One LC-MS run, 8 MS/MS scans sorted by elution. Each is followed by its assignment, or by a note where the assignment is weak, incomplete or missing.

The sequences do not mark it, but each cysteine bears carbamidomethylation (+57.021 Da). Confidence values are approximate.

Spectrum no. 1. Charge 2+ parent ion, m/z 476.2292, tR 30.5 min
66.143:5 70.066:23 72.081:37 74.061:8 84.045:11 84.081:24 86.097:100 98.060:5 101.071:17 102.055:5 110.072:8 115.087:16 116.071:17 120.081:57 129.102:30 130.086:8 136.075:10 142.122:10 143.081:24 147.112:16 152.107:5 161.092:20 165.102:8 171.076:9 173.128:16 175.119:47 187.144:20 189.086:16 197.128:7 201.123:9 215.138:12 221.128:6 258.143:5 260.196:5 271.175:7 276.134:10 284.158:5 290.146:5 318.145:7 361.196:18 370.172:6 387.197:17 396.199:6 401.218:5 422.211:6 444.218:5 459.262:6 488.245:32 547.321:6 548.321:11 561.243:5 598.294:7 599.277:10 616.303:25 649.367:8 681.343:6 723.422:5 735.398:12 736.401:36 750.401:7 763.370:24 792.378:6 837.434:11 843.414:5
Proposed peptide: STFQTPDR (firm, 99%)
Chemical formula: C40H62N12O15; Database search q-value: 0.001
Peak labels:
70.066: immonium P
74.061: immonium T
84.045: immonium Q-NH3
101.071: immonium Q
120.081: immonium F
161.092: a2
171.076: b2-H2O
175.119: y1
189.086: b2
290.146: y2
318.145: b3-H2O
370.172: y3-NH3
387.197: y3
488.245: y4
598.294: y5-H2O
599.277: y5-NH3
616.303: y5
763.370: y6

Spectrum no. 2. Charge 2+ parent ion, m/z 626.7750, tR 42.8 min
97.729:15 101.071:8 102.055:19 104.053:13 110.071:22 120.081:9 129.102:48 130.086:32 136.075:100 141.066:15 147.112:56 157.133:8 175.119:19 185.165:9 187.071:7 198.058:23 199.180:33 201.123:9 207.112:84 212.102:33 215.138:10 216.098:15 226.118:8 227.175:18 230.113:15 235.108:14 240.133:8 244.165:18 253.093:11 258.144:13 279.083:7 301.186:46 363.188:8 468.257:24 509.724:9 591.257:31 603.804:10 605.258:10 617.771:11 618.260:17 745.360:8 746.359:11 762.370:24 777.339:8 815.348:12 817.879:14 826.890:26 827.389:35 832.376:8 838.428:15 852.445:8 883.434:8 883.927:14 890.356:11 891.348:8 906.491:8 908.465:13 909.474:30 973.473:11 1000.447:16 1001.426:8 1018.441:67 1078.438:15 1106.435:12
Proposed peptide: unidentified

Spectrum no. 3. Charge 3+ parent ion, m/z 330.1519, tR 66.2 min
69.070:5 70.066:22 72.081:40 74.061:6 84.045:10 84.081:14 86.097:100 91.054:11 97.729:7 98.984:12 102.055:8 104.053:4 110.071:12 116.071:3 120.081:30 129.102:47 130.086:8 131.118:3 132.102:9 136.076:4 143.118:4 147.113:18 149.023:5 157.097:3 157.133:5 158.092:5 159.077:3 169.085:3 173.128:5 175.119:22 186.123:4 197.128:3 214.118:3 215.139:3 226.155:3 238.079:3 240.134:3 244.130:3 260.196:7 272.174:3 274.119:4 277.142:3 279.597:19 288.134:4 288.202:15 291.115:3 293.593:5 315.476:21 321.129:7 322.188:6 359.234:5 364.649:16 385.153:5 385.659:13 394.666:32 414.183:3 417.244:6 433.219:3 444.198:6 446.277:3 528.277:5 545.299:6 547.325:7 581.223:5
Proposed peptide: TVFDEAIR and a calcium ion in place of two protons (+37.947 Da), position not fixed by the fragments (good, 90%)
Peak labels:
72.081: immonium V
74.061: a1
86.097: immonium L/I
120.081: immonium F
158.092: y1-NH3
173.128: a2
175.119: y1
288.202: y2
321.129: y5^2+
359.234: y3
385.659: y6-H2O^2+
394.666: y6^2+
444.198: y7^2+

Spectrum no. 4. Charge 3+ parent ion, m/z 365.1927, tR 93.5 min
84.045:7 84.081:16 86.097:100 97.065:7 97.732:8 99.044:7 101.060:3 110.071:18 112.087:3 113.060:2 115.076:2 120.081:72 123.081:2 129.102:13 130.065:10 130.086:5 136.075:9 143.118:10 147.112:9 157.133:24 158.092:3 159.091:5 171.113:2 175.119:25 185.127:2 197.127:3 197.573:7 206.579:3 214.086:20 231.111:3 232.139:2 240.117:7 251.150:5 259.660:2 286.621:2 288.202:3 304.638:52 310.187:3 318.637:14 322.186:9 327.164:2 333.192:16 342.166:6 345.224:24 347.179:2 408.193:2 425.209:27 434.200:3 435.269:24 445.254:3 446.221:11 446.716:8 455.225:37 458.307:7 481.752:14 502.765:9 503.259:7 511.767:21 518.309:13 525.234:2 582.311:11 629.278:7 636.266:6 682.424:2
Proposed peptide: AIGNIELGIR, carrying a calcium ion in place of two protons (+37.947 Da) at an undetermined site (good, 90%)
Peak labels:
86.097: immonium L/I
112.087: immonium R-NH3
143.118: int. IG-CO
157.133: a2
158.092: y1-NH3
171.113: int. IG
175.119: y1
185.127: b2
288.202: y2
304.638: y5-NH3^2+
345.224: y3
446.221: y8-H2O^2+
446.716: y8-NH3^2+
455.225: y8^2+
458.307: y4
502.765: y9-H2O^2+
503.259: y9-NH3^2+
511.767: y9^2+
636.266: b6

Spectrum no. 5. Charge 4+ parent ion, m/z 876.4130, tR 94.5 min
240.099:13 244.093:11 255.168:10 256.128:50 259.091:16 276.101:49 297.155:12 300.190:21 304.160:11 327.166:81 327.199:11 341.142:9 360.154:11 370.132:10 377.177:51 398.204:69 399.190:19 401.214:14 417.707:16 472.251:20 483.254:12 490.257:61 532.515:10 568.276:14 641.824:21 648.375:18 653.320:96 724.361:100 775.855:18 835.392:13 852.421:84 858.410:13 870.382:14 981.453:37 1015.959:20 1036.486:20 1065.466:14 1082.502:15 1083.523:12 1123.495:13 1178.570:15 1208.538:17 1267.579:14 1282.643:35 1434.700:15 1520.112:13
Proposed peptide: SVISNPNENLINSNPVHNSDSANTEQAYLSDR picked at isotope +3 (speculative, 15%); or SVISNPNENLIN(+0.98)SNPVHNSDSANTEQAYLSDR picked at isotope +2 (speculative, 15%); or SVISNPNENLINSN(+0.98)PVHNSDSANTEQAYLSDR picked at isotope +2 (speculative, 15%); or SVISNPN(+0.98)ENLINSNPVHNSDSANTEQAYLSDR picked at isotope +2 (speculative, 15%); or another sequence or form (tentative, 40%)
Either deamidation, or the instrument picked a heavier isotope.
Peak labels under the best match:
244.093: int. NE
300.190: b3
327.166: y5^2+
341.142: int. PNE
360.154: y3-NH3
377.177: y3
398.204: int. SNPV
417.707: y7-H2O^2+
472.251: y4-H2O
483.254: b5-H2O
490.257: y4
653.320: y5
724.361: y6
835.392: y7-NH3
852.421: y7
981.453: y8
1065.466: y9-NH3
1082.502: y9
1267.579: y11

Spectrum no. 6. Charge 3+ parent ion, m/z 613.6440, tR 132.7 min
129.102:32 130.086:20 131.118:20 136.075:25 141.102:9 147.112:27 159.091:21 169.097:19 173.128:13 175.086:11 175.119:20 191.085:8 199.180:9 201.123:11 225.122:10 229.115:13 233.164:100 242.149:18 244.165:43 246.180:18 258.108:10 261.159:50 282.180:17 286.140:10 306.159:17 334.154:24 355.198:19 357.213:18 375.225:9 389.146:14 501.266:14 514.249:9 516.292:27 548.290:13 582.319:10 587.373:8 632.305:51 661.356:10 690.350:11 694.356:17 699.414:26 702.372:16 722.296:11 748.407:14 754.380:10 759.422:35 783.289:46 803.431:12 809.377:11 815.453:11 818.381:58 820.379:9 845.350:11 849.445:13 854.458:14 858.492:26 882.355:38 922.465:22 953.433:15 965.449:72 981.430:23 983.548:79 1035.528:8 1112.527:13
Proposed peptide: MSINAEDVVVGDLVEVK plus a sodium ion in place of a proton (+21.982 Da), site not determined (good, 90%)
Peak labels:
129.102: y1-H2O
130.086: y1-NH3
147.112: y1
191.085: a2
246.180: y2
286.140: int. GDL
357.213: y3-H2O
375.225: y3
587.373: y5
754.380: y14^2+
759.422: y7
783.289: b7
858.492: y8
882.355: b8
953.433: a9
981.430: b9

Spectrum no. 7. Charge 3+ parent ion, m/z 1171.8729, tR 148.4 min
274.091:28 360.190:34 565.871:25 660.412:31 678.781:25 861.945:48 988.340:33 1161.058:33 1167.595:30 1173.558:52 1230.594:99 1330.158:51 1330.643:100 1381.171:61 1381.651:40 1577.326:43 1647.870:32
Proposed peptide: DGEGACYTSLISDVCYPPREDSAYFTGILQ(+0.98)K (speculative, 35%); or DGEGACYTSLISDVCYPPREDSAYFTGILQK picked at isotope +1 (speculative, 15%); or another sequence or form (tentative, 50%)
Either deamidation, or the instrument picked a heavier isotope.
Peak labels under the best match:
861.945: y15^2+
1230.594: y21^2+
1330.643: y23^2+
1381.171: y24^2+

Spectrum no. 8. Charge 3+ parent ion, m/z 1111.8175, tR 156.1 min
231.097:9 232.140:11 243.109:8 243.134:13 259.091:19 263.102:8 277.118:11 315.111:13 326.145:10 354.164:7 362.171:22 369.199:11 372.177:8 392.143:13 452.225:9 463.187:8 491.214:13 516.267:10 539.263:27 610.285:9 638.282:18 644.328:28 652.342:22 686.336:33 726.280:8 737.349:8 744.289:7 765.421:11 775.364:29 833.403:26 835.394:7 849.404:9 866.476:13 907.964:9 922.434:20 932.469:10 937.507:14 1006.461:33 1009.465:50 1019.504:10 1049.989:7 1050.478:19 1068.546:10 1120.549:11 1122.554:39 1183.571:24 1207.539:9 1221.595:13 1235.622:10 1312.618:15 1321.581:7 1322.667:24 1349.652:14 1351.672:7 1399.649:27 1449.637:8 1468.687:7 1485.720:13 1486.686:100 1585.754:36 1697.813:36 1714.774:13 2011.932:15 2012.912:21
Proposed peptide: EELETCMVN(+0.98)QSPGCPDYSILSFMGAFHGR (tentative, 50%); or EELETCMVNQSPGCPDYSILSFMGAFHGR picked at isotope +1 (speculative, 30%); or EELETCMVNQ(+0.98)SPGCPDYSILSFMGAFHGR (speculative, 15%)
Peak labels under the best match:
231.097: a2
232.140: y2
259.091: b2
315.111: int. PGC
354.164: b3-H2O
369.199: y3
372.177: b3
516.267: y4
644.328: y6
744.289: b6-H2O
775.364: y7
849.404: y15^2+
922.434: y8
1006.461: y18^2+
1009.465: y9
1049.989: y19^2+
1122.554: y10
1235.622: y11
1322.667: y12
1468.687: y13-NH3
1485.720: y13
1697.813: y15
2011.932: y18

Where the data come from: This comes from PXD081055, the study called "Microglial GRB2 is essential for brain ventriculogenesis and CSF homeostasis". The sample was obtained from Mus musculus. Sample details: material: whole brain; genotype: wild type (Grb2 fl/fl control). Proteolysis was carried out with trypsin. The fragmentation method was HCD, and the measurements were made on Q Exactive Plus.